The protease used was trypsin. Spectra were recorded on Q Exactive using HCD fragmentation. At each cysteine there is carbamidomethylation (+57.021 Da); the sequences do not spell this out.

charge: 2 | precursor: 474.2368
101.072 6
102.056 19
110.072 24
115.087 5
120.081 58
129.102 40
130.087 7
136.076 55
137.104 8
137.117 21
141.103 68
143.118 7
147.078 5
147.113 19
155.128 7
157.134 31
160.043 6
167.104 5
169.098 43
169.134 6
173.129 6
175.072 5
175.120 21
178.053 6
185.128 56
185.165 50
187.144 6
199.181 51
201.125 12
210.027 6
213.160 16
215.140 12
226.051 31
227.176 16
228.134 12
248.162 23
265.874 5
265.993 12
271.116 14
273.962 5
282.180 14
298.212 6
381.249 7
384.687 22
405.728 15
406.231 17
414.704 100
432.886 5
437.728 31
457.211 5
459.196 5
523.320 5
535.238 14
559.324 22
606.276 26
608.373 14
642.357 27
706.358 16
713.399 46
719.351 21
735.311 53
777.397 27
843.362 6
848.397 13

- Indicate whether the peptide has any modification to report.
  Yes. On the peptide: a heavy SILAC label on R7.

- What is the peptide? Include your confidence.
  VLEFNCR[Label:13C(6)15N(4)], probability 90%

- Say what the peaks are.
  immonium E 102.056
immonium F 120.081
y1 185.128
a2 185.165
b2 213.160
y3 459.196
y4 606.276
y5 735.311
y6 848.397

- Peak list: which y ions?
  y1, y3, y4, y5 and y6.